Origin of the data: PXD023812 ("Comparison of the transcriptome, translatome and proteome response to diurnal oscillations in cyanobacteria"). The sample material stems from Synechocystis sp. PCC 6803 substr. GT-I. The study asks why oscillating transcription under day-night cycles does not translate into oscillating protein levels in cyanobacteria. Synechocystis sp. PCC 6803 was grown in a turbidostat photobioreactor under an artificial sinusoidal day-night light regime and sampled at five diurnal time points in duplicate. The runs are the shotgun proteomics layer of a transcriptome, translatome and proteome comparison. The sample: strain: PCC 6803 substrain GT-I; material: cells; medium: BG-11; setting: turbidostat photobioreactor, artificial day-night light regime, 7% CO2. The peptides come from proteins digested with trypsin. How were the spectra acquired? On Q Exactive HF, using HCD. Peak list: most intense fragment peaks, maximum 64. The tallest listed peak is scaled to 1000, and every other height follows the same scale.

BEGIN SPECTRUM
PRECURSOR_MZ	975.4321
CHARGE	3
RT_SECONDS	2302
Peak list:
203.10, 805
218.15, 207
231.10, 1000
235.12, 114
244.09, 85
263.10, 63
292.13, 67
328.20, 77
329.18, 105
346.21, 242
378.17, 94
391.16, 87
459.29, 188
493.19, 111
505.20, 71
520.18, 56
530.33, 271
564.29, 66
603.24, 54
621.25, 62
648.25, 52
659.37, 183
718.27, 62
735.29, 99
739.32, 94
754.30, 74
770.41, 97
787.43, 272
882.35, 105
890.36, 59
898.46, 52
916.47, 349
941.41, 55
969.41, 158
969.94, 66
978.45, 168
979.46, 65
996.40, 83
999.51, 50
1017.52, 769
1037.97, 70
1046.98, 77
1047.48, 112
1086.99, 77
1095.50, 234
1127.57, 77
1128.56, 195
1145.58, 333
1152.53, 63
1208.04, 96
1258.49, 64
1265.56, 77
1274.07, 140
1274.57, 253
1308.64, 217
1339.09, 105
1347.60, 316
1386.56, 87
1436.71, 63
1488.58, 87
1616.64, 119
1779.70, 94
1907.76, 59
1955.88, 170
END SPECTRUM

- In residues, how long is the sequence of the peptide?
  Residue count: 24.

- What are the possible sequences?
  {"TEFDQNPHPFC[+57.0215]DQYQTEQEALQAK": 0.99}

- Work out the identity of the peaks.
  231.10 b2; 203.10 a2; 1017.52 y9; 916.47 y8; 1145.58 y10; 1347.60 y22^2; 787.43 y7; 530.33 y5; 1274.57 y21^2 M+1; 346.21 y3; 1095.50 y18^2; 1308.64 y11; 218.15 y2; 1128.56 y10-NH3; 459.29 y4; 659.37 y6; 1955.88 y16; 978.45 y16^2; 969.41 b8; 1274.07 y21^2; 1616.64 b13; 235.12 int PH; 1047.48 y17^2 M+1; 493.19 b4; 329.18 y3-NH3; 1339.09 y22-NH3^2; 735.29 b6; 770.41 y7-NH3; 1208.04 y20-NH3^2; 378.17 b3; 1779.70 b14; 391.16 int FDQ; 1488.58 b12; 244.09 int DQ; 996.40 b16-NH3^2; 1046.98 y17^2; 1127.57 y10-H2O; 328.20 y3-H2O; 1265.56 y21-NH3^2; 1086.99 y18-NH3^2; 754.30 int PHPFC[+57.0215]D; 505.20 int FDQN; 1037.97 y17-H2O^2; 292.13 int QY; 969.94 y16-NH3^2; 564.29 y10-H2O^2; 1152.53 y19^2; 1436.71 y12; 263.10 int FD; 621.25 b5; 718.27 b6-NH3; 1907.76 b15; 890.36 b14^2; 520.18 int PFC[+57.0215]D; 941.41 a8; 603.24 b5-H2O; 648.25 int PFC[+57.0215]DQ; 898.46 y8-H2O; 999.51 y9-H2O

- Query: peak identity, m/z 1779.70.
  Peak m/z 1779.70 -> b14: the first 14 residues (TEFDQNPHPFCDQY), charge 1+.

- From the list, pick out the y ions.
  y2, y3, y4, y5, y6, y7, y8, y9, y10, y11, y12, y16, y17, y18, y19, y21 and y22.